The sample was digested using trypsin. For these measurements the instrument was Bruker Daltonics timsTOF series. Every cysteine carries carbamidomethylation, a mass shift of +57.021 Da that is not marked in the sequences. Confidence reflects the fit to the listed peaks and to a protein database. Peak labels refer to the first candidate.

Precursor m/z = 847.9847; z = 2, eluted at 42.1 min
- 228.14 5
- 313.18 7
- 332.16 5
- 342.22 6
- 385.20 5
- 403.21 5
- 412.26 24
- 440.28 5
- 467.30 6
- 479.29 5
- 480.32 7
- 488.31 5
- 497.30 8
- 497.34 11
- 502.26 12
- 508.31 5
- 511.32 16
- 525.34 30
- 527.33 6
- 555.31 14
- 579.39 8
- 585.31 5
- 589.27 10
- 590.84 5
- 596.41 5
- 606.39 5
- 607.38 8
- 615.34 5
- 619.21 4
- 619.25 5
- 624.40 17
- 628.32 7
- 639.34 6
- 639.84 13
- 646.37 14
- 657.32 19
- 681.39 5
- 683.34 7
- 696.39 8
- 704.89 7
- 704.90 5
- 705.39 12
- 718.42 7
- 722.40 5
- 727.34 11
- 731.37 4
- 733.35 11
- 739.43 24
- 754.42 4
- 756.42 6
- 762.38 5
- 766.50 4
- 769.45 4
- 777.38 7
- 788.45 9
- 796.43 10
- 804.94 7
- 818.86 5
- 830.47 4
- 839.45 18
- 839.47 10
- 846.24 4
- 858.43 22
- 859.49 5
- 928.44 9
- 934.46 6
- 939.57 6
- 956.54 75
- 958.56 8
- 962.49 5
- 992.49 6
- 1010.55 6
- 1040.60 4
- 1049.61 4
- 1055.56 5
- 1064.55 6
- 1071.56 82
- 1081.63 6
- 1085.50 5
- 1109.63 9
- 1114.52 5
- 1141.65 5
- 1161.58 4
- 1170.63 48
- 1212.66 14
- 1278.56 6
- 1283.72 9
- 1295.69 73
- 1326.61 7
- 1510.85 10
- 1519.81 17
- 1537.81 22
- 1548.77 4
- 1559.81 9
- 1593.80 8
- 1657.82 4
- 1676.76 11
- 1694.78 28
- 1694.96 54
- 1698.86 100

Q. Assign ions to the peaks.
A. 488.31 y4, 646.37 y6 +GT, 788.45 y8 +AA, 859.49 y9 +A, 956.54 y10 +P, 1071.56 y11 +D, 1170.63 y12 +V, 1283.72 y13 +L, 1510.85 y15 +IN, 412.26 b4, 525.34 b5 +L, 624.40 b6 +V, 739.43 b7 +D, 1049.61 b11, 508.31 b5-17, 606.39 b6-18, 607.38 b6-17, 722.40 b7-17, 839.47 p-17^2, 1694.96 p, 440.28 internal INLV

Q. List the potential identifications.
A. LAINLVDPAAAGTVIEK (99%)

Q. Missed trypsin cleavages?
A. No missed cleavages.

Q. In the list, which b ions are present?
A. b4, b5, b6, b7 and b11.

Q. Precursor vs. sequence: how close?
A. Calculated m/z 847.9880 implies an error of -3.9 ppm.

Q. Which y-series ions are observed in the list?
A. y4, y6, y8, y9, y10, y11, y12, y13 and y15.